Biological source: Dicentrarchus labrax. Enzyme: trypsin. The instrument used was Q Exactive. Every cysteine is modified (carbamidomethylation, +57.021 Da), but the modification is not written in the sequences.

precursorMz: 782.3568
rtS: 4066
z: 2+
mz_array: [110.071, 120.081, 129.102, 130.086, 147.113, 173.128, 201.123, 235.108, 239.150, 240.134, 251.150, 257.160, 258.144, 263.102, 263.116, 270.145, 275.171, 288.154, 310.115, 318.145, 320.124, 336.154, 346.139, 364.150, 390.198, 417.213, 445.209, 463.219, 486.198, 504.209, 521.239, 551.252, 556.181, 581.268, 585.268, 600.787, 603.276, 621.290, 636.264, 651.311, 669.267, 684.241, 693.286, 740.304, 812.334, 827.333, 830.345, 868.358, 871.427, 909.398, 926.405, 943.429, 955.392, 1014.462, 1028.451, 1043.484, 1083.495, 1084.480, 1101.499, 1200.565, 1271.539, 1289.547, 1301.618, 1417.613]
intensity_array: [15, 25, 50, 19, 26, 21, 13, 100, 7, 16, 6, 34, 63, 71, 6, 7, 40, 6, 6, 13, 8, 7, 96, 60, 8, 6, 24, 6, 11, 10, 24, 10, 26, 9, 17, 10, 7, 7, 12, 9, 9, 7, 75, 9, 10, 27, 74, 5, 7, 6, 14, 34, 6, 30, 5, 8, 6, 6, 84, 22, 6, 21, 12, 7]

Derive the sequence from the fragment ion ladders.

Neutral precursor mass: 1562.699 Da, from m/z 782.3568 at charge 2+.

y ladder (C-terminus first), start = water + proton (19.018):
y1 147.113: +128.095 = K
y2 275.171: +128.058 = Q
y3 390.198: +115.027 = D
y4 521.239: +131.041 = M
y5 636.264: +115.025 = D
y6 693.286: +57.022 = G
y7 830.345: +137.059 = H
y8 943.429: +113.084 = L/I
y9 1014.462: +71.033 = A
y10 1101.499: +87.037 = S
y11 1200.565: +99.066 = V
y12 1301.618: +101.053 = T
What remains between the final y ion and the whole peptide (MH+)? 262.09 = a gap consistent with D + F, or M + M

b ions in order from the N-terminus, measured from a proton (1.007):
b2 263.102: +262.095 = a gap consistent with D + F, or M + M
b3 364.150: +101.048 = T
b4 463.219: +99.069 = V
b6 621.290: +158.071 = a gap consistent with A + S, or G + T
b8 871.427: +250.137 = a gap consistent with H + L/I
b10 1043.484: +172.057 = a gap consistent with D + G
b12 1289.547: +246.063 = a gap consistent with D + M
b13 1417.613: +128.066 = Q
Beyond the last b ion, up to the whole peptide (MH+, less water): 128.08 = K

These steps get as far as [262.095]TVSALHGDMDQK, leaving the gaps open. L stands for leucine or isoleucine, which have the same mass.

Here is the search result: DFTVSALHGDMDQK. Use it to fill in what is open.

262.095 Da is DF, whose residues add up to 262.095.
The whole peptide comes to 1562.704 Da, against 1562.699 measured.

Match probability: 99%
Ions assigned: 235.108 -> a_2; 346.139 -> b_3-H2O; 1101.499 -> y_10; 693.286 -> y_6; 830.345 -> y_7; 263.102 -> b_2; 258.144 -> y_2-NH3; 364.150 -> b_3; 129.102 -> y_1-H2O; 275.171 -> y_2; 943.429 -> y_8; 257.160 -> y_2-H2O; 1014.462 -> y_9; 147.113 -> y_1; 120.081 -> imm. F; 521.239 -> y_4; 445.209 -> b_4-H2O; 1200.565 -> y_11; 173.128 -> TV-CO internal; 1289.547 -> b_12; 130.086 -> y_1-NH3; 110.071 -> imm. H; 926.405 -> y_8-NH3; 201.123 -> TV internal; 636.264 -> y_5; 1301.618 -> y_12; 551.252 -> y_10^2+; 600.787 -> y_11^2+; 504.209 -> y_4-NH3; 812.334 -> y_7-H2O; 651.311 -> y_12^2+; 390.198 -> y_3; 1043.484 -> b_10; 871.427 -> b_8; 336.154 -> a_3; 603.276 -> b_6-H2O; 270.145 -> TVS-H2O internal; 621.290 -> b_6; 1417.613 -> b_13; 1271.539 -> b_12-H2O; 463.219 -> b_4; 1084.480 -> y_10-NH3; 1083.495 -> y_10-H2O; 288.154 -> TVS internal; 251.150 -> LH internal; 310.115 -> HGD internal